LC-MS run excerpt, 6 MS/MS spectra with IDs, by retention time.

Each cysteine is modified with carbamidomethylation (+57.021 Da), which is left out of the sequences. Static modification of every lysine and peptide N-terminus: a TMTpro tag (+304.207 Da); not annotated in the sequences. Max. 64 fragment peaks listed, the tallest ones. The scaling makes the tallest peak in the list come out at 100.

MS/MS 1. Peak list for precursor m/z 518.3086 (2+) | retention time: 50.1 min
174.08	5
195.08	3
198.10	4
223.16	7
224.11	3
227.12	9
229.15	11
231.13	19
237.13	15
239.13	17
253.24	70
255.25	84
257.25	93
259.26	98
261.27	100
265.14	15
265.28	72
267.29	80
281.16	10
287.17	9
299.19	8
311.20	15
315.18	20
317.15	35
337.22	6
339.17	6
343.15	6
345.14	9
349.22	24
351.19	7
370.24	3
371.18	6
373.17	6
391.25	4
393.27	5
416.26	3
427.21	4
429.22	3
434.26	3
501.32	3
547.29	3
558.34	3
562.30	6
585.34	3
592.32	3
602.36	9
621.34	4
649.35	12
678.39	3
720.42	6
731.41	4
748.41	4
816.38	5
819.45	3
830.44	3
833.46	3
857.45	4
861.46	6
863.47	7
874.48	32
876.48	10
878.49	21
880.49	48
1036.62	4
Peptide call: ETGGVLR
Match confidence: probable
Next best: none in contention
Fragment annotation:
174.08	5	?
195.08	3	?
198.10	4	?
223.16	7	?
224.11	3	?
227.12	9	?
229.15	11	?
231.13	19	?
237.13	15	?
239.13	17	?
253.24	70	?
255.25	84	?
257.25	93	?
259.26	98	?
261.27	100	?
265.14	15	?
265.28	72	?
267.29	80	?
281.16	10	?
287.17	9	?
299.19	8	?
311.20	15	?
315.18	20	?
317.15	35	?
337.22	6	?
339.17	6	?
343.15	6	?
345.14	9	?
349.22	24	?
351.19	7	?
370.24	3	y3-NH3
371.18	6	?
373.17	6	?
391.25	4	?
393.27	5	?
416.26	3	?
427.21	4	?
429.22	3	?
434.26	3	b1
501.32	3	y5
547.29	3	?
558.34	3	?
562.30	6	?
585.34	3	y6-NH3
592.32	3	b3
602.36	9	y6
621.34	4	?
649.35	12	b4
678.39	3	?
720.42	6	a5
731.41	4	?
748.41	4	b5
816.38	5	?
819.45	3	?
830.44	3	?
833.46	3	?
857.45	4	?
861.46	6	?
863.47	7	?
874.48	32	?
876.48	10	?
878.49	21	?
880.49	48	?
1036.62	4	?

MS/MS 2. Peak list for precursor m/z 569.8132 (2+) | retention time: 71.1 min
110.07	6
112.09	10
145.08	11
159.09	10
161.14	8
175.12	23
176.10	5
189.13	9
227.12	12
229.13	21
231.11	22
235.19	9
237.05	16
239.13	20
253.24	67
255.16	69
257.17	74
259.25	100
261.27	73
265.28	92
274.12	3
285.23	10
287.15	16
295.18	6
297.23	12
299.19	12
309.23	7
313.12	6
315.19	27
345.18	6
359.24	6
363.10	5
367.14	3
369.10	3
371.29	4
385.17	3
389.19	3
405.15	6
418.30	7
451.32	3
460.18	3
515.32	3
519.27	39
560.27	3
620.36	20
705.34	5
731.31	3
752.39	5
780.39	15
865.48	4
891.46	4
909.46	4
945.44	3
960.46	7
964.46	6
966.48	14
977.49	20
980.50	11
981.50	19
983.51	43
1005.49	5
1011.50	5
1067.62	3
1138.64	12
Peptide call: LSDCLAR
Match confidence: probable
Next best: none in contention
Fragment annotation:
110.07	6	?
112.09	10	?
145.08	11	?
159.09	10	?
161.14	8	?
175.12	23	?
176.10	5	?
189.13	9	?
227.12	12	?
229.13	21	y2-NH3
231.11	22	?
235.19	9	?
237.05	16	?
239.13	20	?
253.24	67	?
255.16	69	?
257.17	74	?
259.25	100	?
261.27	73	?
265.28	92	?
274.12	3	?
285.23	10	?
287.15	16	?
295.18	6	?
297.23	12	?
299.19	12	?
309.23	7	?
313.12	6	?
315.19	27	?
345.18	6	?
359.24	6	y3
363.10	5	?
367.14	3	?
369.10	3	?
371.29	4	?
385.17	3	?
389.19	3	?
405.15	6	?
418.30	7	b1
451.32	3	?
460.18	3	?
515.32	3	?
519.27	39	y4
560.27	3	?
620.36	20	b3
705.34	5	?
731.31	3	?
752.39	5	?
780.39	15	b4
865.48	4	?
891.46	4	?
909.46	4	?
945.44	3	?
960.46	7	?
964.46	6	?
966.48	14	?
977.49	20	?
980.50	11	?
981.50	19	?
983.51	43	?
1005.49	5	?
1011.50	5	?
1067.62	3	?
1138.64	12	?

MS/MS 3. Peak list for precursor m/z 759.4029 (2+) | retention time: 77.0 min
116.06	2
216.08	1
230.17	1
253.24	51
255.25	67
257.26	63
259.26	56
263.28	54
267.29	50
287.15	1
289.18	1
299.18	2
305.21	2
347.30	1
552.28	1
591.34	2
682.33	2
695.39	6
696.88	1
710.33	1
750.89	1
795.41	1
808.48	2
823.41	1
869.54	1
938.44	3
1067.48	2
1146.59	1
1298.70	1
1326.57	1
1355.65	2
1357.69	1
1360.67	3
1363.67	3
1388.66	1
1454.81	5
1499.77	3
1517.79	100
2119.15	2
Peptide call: NCMLDEK
Match confidence: probable
Next best: none in contention
Fragment annotation:
116.06	2	?
216.08	1	?
230.17	1	?
253.24	51	?
255.25	67	?
257.26	63	?
259.26	56	?
263.28	54	?
267.29	50	?
287.15	1	?
289.18	1	?
299.18	2	?
305.21	2	intact tag
347.30	1	?
552.28	1	?
591.34	2	?
682.33	2	a3
695.39	6	y3
696.88	1	?
710.33	1	b3
750.89	1	parent-NH3++
795.41	1	?
808.48	2	y4
823.41	1	b4
869.54	1	?
938.44	3	b5
1067.48	2	b6
1146.59	1	?
1298.70	1	?
1326.57	1	?
1355.65	2	?
1357.69	1	?
1360.67	3	?
1363.67	3	?
1388.66	1	?
1454.81	5	?
1499.77	3	?
1517.79	100	parent
2119.15	2	?

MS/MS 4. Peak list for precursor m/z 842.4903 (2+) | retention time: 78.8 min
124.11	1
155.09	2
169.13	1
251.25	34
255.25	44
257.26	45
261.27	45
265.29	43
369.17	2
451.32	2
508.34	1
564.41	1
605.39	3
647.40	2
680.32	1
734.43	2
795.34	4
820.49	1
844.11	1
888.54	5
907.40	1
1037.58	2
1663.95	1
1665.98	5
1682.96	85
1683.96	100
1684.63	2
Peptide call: QTISEQEIK
Match confidence: probable
Next best: none in contention
Fragment annotation:
124.11	1	?
155.09	2	?
169.13	1	?
251.25	34	?
255.25	44	?
257.26	45	?
261.27	45	?
265.29	43	?
369.17	2	?
451.32	2	y1
508.34	1	?
564.41	1	y2
605.39	3	?
647.40	2	b3
680.32	1	?
734.43	2	b4
795.34	4	?
820.49	1	?
844.11	1	?
888.54	5	?
907.40	1	?
1037.58	2	y6
1663.95	1	?
1665.98	5	?
1682.96	85	?
1683.96	100	?
1684.63	2	?

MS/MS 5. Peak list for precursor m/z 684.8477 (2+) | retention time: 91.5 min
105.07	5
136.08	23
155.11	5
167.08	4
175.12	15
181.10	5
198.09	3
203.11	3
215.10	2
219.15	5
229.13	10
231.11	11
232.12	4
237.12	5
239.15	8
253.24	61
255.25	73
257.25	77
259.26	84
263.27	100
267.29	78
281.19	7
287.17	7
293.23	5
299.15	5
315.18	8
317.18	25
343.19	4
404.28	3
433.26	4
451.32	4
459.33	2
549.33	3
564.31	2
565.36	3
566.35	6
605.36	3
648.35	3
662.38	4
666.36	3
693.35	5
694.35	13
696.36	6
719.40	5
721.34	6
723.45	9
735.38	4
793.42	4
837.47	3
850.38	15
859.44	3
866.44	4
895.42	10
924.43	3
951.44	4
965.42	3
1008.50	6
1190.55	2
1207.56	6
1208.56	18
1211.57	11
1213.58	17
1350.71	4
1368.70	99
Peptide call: VDESCIWR
Match confidence: probable
Next best: none in contention
Fragment annotation:
105.07	5	?
136.08	23	?
155.11	5	?
167.08	4	?
175.12	15	y1
181.10	5	?
198.09	3	?
203.11	3	?
215.10	2	?
219.15	5	?
229.13	10	?
231.11	11	?
232.12	4	?
237.12	5	?
239.15	8	?
253.24	61	?
255.25	73	?
257.25	77	?
259.26	84	?
263.27	100	?
267.29	78	?
281.19	7	?
287.17	7	?
293.23	5	?
299.15	5	?
315.18	8	?
317.18	25	?
343.19	4	?
404.28	3	b1
433.26	4	?
451.32	4	?
459.33	2	?
549.33	3	?
564.31	2	?
565.36	3	?
566.35	6	?
605.36	3	?
648.35	3	b3
662.38	4	?
666.36	3	?
693.35	5	?
694.35	13	?
696.36	6	?
719.40	5	?
721.34	6	y5
723.45	9	?
735.38	4	b4
793.42	4	?
837.47	3	?
850.38	15	y6
859.44	3	?
866.44	4	?
895.42	10	b5
924.43	3	?
951.44	4	?
965.42	3	y7
1008.50	6	b6
1190.55	2	?
1207.56	6	?
1208.56	18	?
1211.57	11	?
1213.58	17	?
1350.71	4	?
1368.70	99	parent

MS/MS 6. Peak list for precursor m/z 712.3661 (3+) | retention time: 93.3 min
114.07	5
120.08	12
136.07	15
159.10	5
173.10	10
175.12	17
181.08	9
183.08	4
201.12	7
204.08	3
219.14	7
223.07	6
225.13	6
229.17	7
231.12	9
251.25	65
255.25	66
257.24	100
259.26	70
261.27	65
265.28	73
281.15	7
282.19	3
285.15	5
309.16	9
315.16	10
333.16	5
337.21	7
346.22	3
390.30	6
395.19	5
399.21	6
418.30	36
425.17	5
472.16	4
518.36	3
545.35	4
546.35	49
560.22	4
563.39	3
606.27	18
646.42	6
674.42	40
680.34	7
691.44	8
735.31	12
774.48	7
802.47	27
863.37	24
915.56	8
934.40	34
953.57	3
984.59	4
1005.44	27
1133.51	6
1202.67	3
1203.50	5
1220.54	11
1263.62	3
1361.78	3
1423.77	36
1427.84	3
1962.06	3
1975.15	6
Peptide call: LQQQLSQAAQECAAER
Match confidence: confident
Next best: none in contention
Fragment annotation:
114.07	5	?
120.08	12	?
136.07	15	?
159.10	5	?
173.10	10	?
175.12	17	y1
181.08	9	?
183.08	4	?
201.12	7	?
204.08	3	?
219.14	7	?
223.07	6	?
225.13	6	?
229.17	7	?
231.12	9	?
251.25	65	?
255.25	66	?
257.24	100	?
259.26	70	?
261.27	65	?
265.28	73	?
281.15	7	?
282.19	3	?
285.15	5	?
309.16	9	?
315.16	10	?
333.16	5	?
337.21	7	?
346.22	3	?
390.30	6	?
395.19	5	?
399.21	6	?
418.30	36	b1
425.17	5	?
472.16	4	?
518.36	3	a2
545.35	4	?
546.35	49	b2
560.22	4	?
563.39	3	?
606.27	18	y5
646.42	6	a3
674.42	40	b3
680.34	7	?
691.44	8	?
735.31	12	y6
774.48	7	a4
802.47	27	b4
863.37	24	y7
915.56	8	b5
934.40	34	y8
953.57	3	?
984.59	4	b6-H2O
1005.44	27	y9
1133.51	6	y10
1202.67	3	?
1203.50	5	y11-NH3
1220.54	11	y11
1263.62	3	?
1361.78	3	?
1423.77	36	?
1427.84	3	?
1962.06	3	?
1975.15	6	?

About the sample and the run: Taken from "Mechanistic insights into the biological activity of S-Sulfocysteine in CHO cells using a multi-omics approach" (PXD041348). The biological source of the sample is Cricetulus griseus. The study examines how S-sulfocysteine, a cysteine derivative used in feeds, is taken up and metabolized by antibody-producing CHO-K1 GS cells during a fed-batch process. Cells fed cysteine or S-sulfocysteine were sampled over culture days for metabolomics and TMT-based proteomics. These runs are high-pH fractions of one TMT-multiplexed day-10 proteome sample. Experimental condition: run type: fraction series; strain: CHO-K1 GS; material: cells; extract: tryptic peptides, high pH reversed-phase fraction; fraction: fraction 2. Proteolysis: trypsin. The spectra were recorded on timsTOF Pro.